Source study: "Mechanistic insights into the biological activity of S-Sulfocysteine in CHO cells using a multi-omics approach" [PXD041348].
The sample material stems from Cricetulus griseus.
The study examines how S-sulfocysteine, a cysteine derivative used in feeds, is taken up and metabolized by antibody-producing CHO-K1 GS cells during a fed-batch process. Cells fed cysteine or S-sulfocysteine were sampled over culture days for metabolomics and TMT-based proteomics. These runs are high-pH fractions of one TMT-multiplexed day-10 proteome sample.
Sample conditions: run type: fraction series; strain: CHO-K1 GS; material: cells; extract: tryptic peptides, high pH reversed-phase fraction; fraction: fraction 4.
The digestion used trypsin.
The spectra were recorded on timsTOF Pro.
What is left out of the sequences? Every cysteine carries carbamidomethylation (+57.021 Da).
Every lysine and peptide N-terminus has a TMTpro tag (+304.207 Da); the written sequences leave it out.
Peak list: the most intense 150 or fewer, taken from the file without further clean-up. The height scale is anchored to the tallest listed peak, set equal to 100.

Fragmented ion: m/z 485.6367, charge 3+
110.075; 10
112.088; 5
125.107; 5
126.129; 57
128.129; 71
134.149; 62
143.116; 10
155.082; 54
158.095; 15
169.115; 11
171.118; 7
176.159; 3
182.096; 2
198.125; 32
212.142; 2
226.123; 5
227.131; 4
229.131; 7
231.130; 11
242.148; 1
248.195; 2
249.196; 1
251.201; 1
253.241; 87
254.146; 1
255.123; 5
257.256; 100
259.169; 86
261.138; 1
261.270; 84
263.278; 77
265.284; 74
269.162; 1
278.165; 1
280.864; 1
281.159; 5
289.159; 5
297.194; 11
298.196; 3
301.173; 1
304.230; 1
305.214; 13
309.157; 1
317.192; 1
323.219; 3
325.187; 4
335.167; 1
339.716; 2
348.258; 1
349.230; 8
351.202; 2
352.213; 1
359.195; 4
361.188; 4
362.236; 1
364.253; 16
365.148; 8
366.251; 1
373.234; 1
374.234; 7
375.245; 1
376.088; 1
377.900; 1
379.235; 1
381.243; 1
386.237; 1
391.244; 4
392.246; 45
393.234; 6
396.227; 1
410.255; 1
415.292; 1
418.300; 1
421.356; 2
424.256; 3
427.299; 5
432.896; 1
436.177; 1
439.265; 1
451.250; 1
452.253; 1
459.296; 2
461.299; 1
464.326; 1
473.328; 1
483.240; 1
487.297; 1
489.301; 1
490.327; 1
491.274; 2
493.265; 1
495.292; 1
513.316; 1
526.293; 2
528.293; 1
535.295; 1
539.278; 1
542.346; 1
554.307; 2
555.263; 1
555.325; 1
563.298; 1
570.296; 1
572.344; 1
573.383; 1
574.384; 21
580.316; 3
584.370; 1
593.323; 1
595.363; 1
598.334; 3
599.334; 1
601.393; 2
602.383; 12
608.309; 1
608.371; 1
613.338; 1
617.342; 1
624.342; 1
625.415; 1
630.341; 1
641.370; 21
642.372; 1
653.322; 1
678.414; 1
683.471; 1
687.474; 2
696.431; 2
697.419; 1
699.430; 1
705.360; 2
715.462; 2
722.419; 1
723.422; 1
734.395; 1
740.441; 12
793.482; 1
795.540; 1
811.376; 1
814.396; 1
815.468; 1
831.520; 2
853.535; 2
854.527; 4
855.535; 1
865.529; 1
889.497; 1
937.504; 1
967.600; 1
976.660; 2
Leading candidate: SPILVAT(-h2o)AVAAR, probability 0.40
Assigned peaks: 112.088 Imm-R-NH3 | 126.129 tag reporter | 128.129 tag reporter | 134.149 tag reporter | 158.095 y1-NH3 | 229.131 y2-NH3 | 305.214 intact tag | 317.192 y3 | 364.253 a1 | 392.246 b1 | 461.299 a2 | 487.297 y5 | 489.301 b2 | 574.384 a3 | 584.370 b3-H2O | 602.383 b3 | 624.342 y7-NH3 | 641.370 y7 | 642.372 y7 isotope | 687.474 a4 | 715.462 b4 | 740.441 y8